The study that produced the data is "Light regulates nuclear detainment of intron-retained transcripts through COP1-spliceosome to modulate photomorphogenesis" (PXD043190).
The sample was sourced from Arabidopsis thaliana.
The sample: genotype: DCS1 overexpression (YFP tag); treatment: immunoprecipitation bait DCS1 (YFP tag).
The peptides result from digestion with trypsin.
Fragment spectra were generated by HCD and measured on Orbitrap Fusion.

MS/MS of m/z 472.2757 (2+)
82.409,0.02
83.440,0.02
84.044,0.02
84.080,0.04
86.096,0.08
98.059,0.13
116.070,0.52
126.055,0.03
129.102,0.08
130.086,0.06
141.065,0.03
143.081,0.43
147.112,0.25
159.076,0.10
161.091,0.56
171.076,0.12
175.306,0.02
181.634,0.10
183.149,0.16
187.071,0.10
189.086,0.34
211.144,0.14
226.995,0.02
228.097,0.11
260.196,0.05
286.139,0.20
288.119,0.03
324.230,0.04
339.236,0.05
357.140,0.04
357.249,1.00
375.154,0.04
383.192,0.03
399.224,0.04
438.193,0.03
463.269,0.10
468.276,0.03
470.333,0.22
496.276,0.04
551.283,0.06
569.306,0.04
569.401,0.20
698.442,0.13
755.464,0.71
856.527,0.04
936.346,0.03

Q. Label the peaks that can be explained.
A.
357.249  y3
755.464  y7
161.091  a2
189.086  b2
147.112  y1
470.333  y4
569.401  y5
286.139  int(GEV)
183.149  int(LP-CO)
211.144  int(LP)
698.442  y6
171.076  b2-H2O
228.097  b3-H2O
463.269  p-H2O^2
159.076  int(TG)
187.071  int(GE)
129.102  y1-H2O
86.096  imm(L/I)
130.086  y1-NH3
260.196  y2
339.236  y3-H2O
84.080  imm(K-NH3)
375.154  b4
357.140  b4-H2O
324.230  int(LPI)
399.224  int(GEVL)
288.119  int(TGE)
141.065  int(TG-H2O)
84.044  imm(E-H2O)

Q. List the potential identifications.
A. STGEVLPIK, probability 0.99